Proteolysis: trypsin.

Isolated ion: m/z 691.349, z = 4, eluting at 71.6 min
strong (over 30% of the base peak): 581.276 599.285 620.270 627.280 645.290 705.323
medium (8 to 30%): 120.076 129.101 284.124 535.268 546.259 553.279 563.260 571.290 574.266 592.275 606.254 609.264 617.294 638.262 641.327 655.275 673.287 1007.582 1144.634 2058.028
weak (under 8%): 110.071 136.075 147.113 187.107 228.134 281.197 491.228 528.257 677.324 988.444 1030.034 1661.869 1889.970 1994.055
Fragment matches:
| m/z | ion |
|---|---|
| 147.11 | y1 |
| 1007.58 | y9 |
| 1144.63 | y10 |
| 1661.87 | y14 |
| 1889.97 | y16 |
| 491.23 | b5 |
| 606.25 | b6 |
| 705.32 | b7 |
| 988.44 | b10 |
| 129.10 | y1-H2O |
| 1994.06 | y18-CH4SO |
| 641.33 | b7-CH4SO |
| 677.32 | a7 |
| 110.07 | imm. H |
Ranked matches: {"KGSM(+15.99)ADVPADLM(+15.99)EQIHGLETLFTVK": 0.90}
Mods: oxidation on M4 and oxidation on M12; Elemental formula: C120H196N30O40S2; Share of listed intensity explained: 21%; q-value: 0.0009